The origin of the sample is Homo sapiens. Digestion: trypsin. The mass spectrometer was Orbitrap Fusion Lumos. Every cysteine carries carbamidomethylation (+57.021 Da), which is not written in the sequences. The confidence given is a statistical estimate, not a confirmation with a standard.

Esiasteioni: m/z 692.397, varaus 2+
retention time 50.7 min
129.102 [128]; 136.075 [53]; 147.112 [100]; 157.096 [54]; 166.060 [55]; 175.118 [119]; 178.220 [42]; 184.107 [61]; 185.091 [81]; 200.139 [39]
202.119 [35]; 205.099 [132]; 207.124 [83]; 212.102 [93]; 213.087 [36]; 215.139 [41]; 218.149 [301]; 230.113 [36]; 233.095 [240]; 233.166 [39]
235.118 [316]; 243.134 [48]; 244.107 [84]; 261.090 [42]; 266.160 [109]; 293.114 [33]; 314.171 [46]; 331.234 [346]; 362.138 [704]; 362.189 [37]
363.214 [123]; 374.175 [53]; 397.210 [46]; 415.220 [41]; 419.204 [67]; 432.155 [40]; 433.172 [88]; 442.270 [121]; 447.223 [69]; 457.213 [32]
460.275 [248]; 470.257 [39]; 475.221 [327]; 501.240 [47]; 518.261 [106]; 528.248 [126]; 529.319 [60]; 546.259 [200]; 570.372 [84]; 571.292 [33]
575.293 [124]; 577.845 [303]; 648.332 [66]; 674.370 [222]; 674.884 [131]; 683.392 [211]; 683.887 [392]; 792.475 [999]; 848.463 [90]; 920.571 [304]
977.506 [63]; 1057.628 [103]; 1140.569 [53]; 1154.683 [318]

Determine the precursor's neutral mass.
1382.779 Da, found by subtracting 1.00728 from the m/z and multiplying the difference by 2.

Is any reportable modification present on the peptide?
No, none.

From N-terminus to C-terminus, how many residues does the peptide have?
Residue count: 11.

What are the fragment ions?
175.118: y1
792.475: y6
920.571: y7
1057.628: y8
529.319: y8++
1154.683: y9
577.845: y9++
230.113: b2
212.102: b2-H2O
213.087: b2-NH3
575.293: b5-NH3
202.119: a2
683.392: parent-H2O++
683.887: parent-NH3++
363.214: PHK internal

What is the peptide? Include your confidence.
  QTPHKPFLLFR (prob. 99%)

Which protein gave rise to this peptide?
Long-chain fatty acid transport protein 2 (SLC27A2, O14975), residues 65 to 75.

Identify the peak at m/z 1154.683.
Ion y9 is the peak at m/z 1154.683: the last 9 residues (PHKPFLLFR), charge 1+.

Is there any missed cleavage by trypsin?
None present.

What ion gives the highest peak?
m/z 792.475: y6, the last 6 residues (PFLLFR), charge 1+.